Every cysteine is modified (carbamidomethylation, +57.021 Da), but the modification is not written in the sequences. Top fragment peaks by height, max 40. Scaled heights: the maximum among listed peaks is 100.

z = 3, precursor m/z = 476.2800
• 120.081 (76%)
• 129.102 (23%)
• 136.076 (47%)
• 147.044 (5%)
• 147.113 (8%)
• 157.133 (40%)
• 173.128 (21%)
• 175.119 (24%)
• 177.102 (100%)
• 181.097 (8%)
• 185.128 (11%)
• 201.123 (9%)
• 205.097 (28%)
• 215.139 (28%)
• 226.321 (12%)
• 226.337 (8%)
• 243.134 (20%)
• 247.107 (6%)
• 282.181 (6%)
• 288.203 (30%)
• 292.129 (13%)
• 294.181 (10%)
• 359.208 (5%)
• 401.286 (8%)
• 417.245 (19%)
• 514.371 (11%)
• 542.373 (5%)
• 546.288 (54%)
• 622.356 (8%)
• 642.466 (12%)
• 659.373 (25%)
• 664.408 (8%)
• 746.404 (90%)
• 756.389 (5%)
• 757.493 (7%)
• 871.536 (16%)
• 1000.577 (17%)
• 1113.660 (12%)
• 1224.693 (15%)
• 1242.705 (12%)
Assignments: 175.119 (y1), 288.203 (y2), 401.286 (y3), 514.371 (y4), 642.466 (y5), 757.493 (y6), 871.536 (y7), 1000.577 (y8), 1113.660 (y9), 1242.705 (y10), 185.128 (b2), 1224.693 (y10-H2O), 157.133 (a2)
Proposed peptide: ALELENDKLLLR
ID confidence: 99%
Monoisotopic mass: 1425.8191 Da | Protein's organism: Rattus norvegicus

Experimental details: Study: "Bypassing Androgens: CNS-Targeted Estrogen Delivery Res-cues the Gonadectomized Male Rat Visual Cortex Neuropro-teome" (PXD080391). organism=Rattus norvegicus. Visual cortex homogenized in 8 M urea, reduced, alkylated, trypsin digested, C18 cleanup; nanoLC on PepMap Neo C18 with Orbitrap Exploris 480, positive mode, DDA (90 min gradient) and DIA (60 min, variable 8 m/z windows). Conditions of this sample: strain: Brown Norway; material: visual cortex. The peptides come from proteins digested with trypsin. Instrument used: Orbitrap Exploris 480.